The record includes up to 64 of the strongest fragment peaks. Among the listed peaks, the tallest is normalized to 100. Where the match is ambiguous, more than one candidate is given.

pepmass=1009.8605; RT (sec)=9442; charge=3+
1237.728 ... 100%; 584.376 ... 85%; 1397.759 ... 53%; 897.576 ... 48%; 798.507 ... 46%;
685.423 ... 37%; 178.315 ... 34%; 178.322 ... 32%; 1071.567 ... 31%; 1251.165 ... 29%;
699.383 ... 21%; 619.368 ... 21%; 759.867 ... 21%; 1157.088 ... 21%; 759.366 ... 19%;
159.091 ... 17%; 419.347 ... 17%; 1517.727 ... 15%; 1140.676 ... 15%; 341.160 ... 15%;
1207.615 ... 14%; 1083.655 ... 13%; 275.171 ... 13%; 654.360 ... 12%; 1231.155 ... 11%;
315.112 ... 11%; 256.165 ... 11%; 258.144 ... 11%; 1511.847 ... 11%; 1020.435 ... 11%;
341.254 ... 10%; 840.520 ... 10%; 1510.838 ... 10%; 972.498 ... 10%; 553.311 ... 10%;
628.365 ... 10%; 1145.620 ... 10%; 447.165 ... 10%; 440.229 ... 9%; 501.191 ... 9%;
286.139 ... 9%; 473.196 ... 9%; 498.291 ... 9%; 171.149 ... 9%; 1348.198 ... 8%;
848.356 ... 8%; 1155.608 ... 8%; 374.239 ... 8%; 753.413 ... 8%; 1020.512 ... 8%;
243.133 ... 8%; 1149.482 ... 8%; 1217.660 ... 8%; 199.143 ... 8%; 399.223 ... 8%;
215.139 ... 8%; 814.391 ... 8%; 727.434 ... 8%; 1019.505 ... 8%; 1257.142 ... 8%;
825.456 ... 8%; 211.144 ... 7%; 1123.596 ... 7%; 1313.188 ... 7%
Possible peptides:
  VVGLETATSNVTC(cam)NAIC(cam)PGWVLTPLVQK [0.99]
Bonds covered: 16 of 27
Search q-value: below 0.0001
Order not fixed by the main ion series: L4-E5, T6-N10, T12-A15, P24-L25, Q27-K28
Marked peaks: y11 1237.73, y5 584.38, y12 1397.76, y8 897.58, y7 798.51, y6 685.42, b11 1071.57, y12(2+) 699.38, y11(2+) 619.37, imm(W) 159.09, b15 1517.73, y10 1140.68, internal PGW 341.16, y9 1083.66, y2 275.17, internal PGWVLT 654.36, internal C(cam)PG 315.11, b3 256.17, y2-NH3 258.14, y13 M+1 1511.85, y13 1510.84, b10 972.50, internal PGWVL 553.31, internal TC(cam)NA 447.17, internal PGWV 440.23, internal C(cam)PGW 501.19, b5 498.29, a2 171.15, y3 374.24, b8-H2O 753.41, internal LE 243.13, b2 199.14, internal VGLE 399.22, internal LT 215.14, internal PL 211.14
Likely also present: RGLGDLNVPVTFAGVTFRPGEYIYADNNGVIVSPSPLK [z=4] - y6 628.37, y7 727.43, b8 825.46, y8 840.52

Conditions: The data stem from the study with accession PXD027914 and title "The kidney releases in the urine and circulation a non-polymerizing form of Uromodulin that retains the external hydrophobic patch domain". The digest was prepared with trypsin. Peptides were fragmented with HCD.